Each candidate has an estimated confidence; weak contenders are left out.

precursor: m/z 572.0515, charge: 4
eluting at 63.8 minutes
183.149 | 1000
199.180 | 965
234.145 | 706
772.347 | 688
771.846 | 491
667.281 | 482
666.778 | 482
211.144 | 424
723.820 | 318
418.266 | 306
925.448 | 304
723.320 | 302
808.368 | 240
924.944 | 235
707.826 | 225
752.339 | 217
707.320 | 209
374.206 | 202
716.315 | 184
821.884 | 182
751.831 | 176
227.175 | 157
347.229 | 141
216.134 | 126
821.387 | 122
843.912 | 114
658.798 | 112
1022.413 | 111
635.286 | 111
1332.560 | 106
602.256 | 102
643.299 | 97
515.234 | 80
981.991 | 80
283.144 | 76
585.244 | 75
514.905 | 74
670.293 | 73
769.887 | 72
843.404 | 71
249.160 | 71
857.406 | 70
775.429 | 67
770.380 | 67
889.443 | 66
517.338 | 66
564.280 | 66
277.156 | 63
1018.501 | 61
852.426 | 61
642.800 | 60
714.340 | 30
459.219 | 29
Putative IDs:
1. LLPLYFPRDEHEEEVAISK	confident
Modifications: none
Elemental formula: C105H161N25O32
Calculated mass: 2284.1739 Da
Matched intensity: 33%
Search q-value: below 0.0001
Neutral mass: 2284.177 Da
Order taken from the database: P3-L4, F6-R8, D9-E12, S18-K19
Ion assignments:
  199.180 a(2)+
  234.145 y(2)+
  418.266 y(4)+
  925.448 b(15)-H2O++
  924.944 y(15)++
  374.206 internal-PLY
  227.175 b(2)+
  347.229 y(3)+
  216.134 y(2)-H2O+
  843.912 y(14)++ isotope
  635.286 internal-PRDEH
  643.299 y(11)++
  843.404 y(14)++
  775.429 y(7)+
  517.338 y(5)+

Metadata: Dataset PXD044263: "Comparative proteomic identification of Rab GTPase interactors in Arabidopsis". Sample: Arabidopsis thaliana. Recorded for this sample: strain: Col-0; material: roots; treatment: naphthyl acetic acid; dose: 5 µM; time: 3 days after treatment (17 days growth); medium: 0.3x Murashige and Skoog, 1% sucrose, liquid; extract: anti-GFP co-immunoprecipitation of crosslinked microsomes. Digestion was done with trypsin. For these measurements the instrument was Q Exactive.